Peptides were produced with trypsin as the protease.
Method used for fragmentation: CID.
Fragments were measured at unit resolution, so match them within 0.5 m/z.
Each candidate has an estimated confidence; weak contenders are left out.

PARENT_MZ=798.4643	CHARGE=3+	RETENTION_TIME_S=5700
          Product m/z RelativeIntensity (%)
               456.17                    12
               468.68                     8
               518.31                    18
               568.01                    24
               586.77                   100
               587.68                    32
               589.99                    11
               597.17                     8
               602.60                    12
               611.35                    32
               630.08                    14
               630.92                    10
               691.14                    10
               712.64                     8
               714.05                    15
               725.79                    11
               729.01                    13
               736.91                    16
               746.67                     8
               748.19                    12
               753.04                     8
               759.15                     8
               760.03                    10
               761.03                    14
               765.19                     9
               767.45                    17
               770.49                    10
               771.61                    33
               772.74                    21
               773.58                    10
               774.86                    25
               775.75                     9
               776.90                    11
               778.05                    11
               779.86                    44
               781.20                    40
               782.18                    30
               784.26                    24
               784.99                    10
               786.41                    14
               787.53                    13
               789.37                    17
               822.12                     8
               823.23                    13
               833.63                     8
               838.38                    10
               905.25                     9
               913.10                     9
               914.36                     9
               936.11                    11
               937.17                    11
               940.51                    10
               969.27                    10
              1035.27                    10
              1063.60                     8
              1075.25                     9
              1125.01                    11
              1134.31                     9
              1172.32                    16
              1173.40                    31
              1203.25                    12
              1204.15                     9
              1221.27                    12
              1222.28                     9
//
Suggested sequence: VPPTDVVEVVVSPPYVFLPLVK
Confidence in the match: 90%
Modified residues: none; Elemental formula: C117H185N23O30; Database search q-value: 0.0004
Fragment assignments: y4 (456.17), b11^2 (568.01), y10^2 (586.77), b12^2 (611.35), b15-18^2 (781.20), b17^2 (913.10)